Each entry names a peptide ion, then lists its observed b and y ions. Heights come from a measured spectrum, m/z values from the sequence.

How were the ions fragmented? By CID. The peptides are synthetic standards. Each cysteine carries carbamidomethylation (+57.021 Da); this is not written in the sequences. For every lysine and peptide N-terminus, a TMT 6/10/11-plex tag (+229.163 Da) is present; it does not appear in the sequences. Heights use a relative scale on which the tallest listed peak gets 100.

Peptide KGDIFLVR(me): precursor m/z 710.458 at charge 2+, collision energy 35
(288.203,1) <y2>, (331.223,2) <y5^2+>, (401.287,2) <y3>, (436.784,8) <b4^2+>, (510.318,40) <b5^2+>, (548.355,3) <y4>, (566.860,70) <b6^2+>, (587.428,13) <b1>
(616.394,64) <b7^2+>, (644.450,5) <b2>, (661.440,100) <y5>, (759.477,100) <b3>, (776.466,2) <y6>, (833.488,17) <y7>, (872.561,6) <b4>, (1019.629,8) <b5>
(1132.713,21) <b6>, (1231.781,31) <b7>

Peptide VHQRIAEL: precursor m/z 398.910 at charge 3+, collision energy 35
(132.102,4) <y1>, (233.652,5) <b2^2+>, (297.682,2) <b3^2+>, (329.239,2) <b1>, (365.216,1) <y6^2+>, (375.732,4) <b4^2+>, (432.274,4) <b5^2+>, (466.298,4) <b2>
(467.793,15) <b6^2+>, (532.314,100) <b7^2+>, (601.367,1) <y5>, (729.425,2) <y6>

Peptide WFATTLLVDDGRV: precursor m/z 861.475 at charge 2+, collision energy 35
(330.669,3) <y6^2+>, (331.209,70) <y3>, (387.211,3) <y7^2+>, (416.250,42) <b1>, (446.236,61) <y4>, (561.263,12) <y5>, (563.318,33) <b2>, (634.355,33) <b3>
(660.331,18) <y6>, (735.403,24) <b4>, (773.415,21) <y7>, (802.935,100) <b12^2+>, (836.450,21) <b5>, (886.499,15) <y8>, (949.534,42) <b6>, (987.547,18) <y9>
(1062.619,48) <b7>, (1088.595,27) <y10>, (1159.632,42) <y11>, (1161.687,36) <b8>, (1276.714,61) <b9>, (1306.700,48) <y12>, (1391.741,70) <b10>

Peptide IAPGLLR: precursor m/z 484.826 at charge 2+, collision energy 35
(175.119,33) <y1>, (229.658,3) <y4^2+>, (288.203,3) <y2>, (343.254,43) <b1>, (401.287,1) <y3>, (414.291,49) <b2>, (458.309,3) <y4>, (511.344,1) <b3>
(555.361,42) <y5>, (568.366,25) <b4>, (626.398,71) <y6>, (681.450,100) <b5>, (794.534,70) <b6>

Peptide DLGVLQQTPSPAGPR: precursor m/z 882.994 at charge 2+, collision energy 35
(272.172,1) <y2>, (329.193,7) <y3>, (341.188,1) <y7^2+>, (345.197,58) <b1>, (400.230,2) <y4>, (458.281,30) <b2>, (497.283,17) <y5>, (515.303,57) <b3>
(576.312,2) <y11^2+>, (584.315,8) <y6>, (614.371,86) <b4>, (625.846,1) <y12^2+>, (654.357,1) <y13^2+>, (681.368,100) <y7>, (710.899,5) <y14^2+>, (727.455,61) <b5>
(782.416,51) <y8>, (855.514,52) <b6>, (910.474,41) <y9>, (983.572,48) <b7>, (1038.533,60) <y10>, (1084.620,55) <b8>, (1151.617,97) <y11>, (1181.673,2) <b9>
(1250.685,25) <y12>, (1268.705,20) <b10>, (1307.707,61) <y13>, (1420.791,52) <y14>, (1436.795,12) <b12>, (1493.816,7) <b13>, (1590.869,8) <b14>

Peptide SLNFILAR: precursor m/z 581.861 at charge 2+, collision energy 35
(175.119,19) <y1>, (246.156,5) <y2>, (317.202,19) <b1>, (359.240,7) <y3>, (430.286,12) <b2>, (472.324,9) <y4>, (544.329,38) <b3>, (619.393,13) <y5>
(691.398,97) <b4>, (733.436,24) <y6>, (804.482,100) <b5>, (846.520,27) <y7>, (917.566,68) <b6>, (988.603,48) <b7>

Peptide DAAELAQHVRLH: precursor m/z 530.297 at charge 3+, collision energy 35
(156.077,9) <y1>, (262.669,5) <y4^2+>, (269.161,4) <y2>, (331.198,17) <y5^2+>, (345.197,11) <b1>, (395.228,4) <y6^2+>, (416.234,6) <b2>, (425.262,22) <y3>
(430.746,11) <y7^2+>, (487.271,54) <b3>, (533.280,7) <b8^2+>, (551.809,2) <y9^2+>, (582.814,13) <b9^2+>, (587.328,9) <y10^2+>, (616.314,67) <b4>, (622.847,16) <y11^2+>
(660.865,36) <b10^2+>, (661.389,67) <y5>, (717.407,100) <b11^2+>, (729.398,32) <b5>, (789.448,15) <y6>, (800.435,21) <b6>, (860.485,6) <y7>, (928.494,22) <b7>

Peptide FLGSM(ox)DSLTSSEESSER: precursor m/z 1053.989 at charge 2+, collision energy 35
(377.239,12) <b1>, (478.226,12) <y4>, (490.323,12) <b2>, (607.268,12) <y5>, (896.439,38) <b6>, (910.375,12) <y8>, (1011.423,12) <y9>, (1211.539,100) <y11>

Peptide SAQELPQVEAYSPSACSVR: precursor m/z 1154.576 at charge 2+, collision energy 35
(388.239,5) <b2>, (516.298,14) <b3>, (521.250,1) <y4>, (592.287,1) <y5>, (645.341,56) <b4>, (758.425,59) <b5>, (775.867,1) <y14^2+>, (776.372,18) <y7>
(855.477,2) <b6>, (863.404,18) <y8>, (983.536,9) <b7>, (1026.467,9) <y9>, (1082.604,12) <b8>, (1097.504,23) <y10>, (1211.647,13) <b9>, (1226.547,17) <y11>
(1282.684,7) <b10>, (1325.615,7) <y12>, (1445.747,12) <b11>, (1453.674,3) <y13>, (1532.779,12) <b12>, (1550.727,100) <y14>, (1663.811,18) <y15>, (1792.853,6) <y16>
(1920.912,3) <y17>, (1991.949,2) <y18>

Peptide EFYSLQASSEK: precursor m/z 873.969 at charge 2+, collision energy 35
(359.213,30) <b1>, (376.276,100) <y1>, (505.318,35) <y2>, (506.281,30) <b2>, (592.350,26) <y3>, (669.345,39) <b3>, (679.382,57) <y4>, (750.419,70) <y5>
(756.377,65) <b4>, (991.562,30) <y7>, (997.519,65) <b6>, (1068.556,39) <b7>, (1078.594,70) <y8>, (1155.588,17) <b8>, (1241.657,35) <y9>, (1242.620,22) <b9>
(1371.663,35) <b10>, (1388.726,35) <y10>

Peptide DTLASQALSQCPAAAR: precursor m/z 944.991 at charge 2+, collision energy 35
(317.193,2) <y3>, (345.197,37) <b1>, (388.230,2) <y4>, (446.245,36) <b2>, (485.283,28) <y5>, (487.248,8) <y9^2+>, (559.329,55) <b3>, (586.796,4) <y11^2+>
(630.366,61) <b4>, (645.314,32) <y6>, (717.398,30) <b5>, (772.896,4) <y15^2+>, (773.372,20) <y7>, (845.457,53) <b6>, (860.404,94) <y8>, (916.494,72) <b7>
(973.488,57) <y9>, (1029.578,66) <b8>, (1044.526,70) <y10>, (1116.610,21) <b9>, (1172.584,36) <y11>, (1244.668,19) <b10>, (1259.616,100) <y12>, (1330.653,73) <y13>
(1404.699,24) <b11>, (1443.737,25) <y14>, (1501.752,1) <b12>, (1544.785,42) <y15>, (1572.789,6) <b13>, (1643.826,8) <b14>, (1714.863,12) <b15>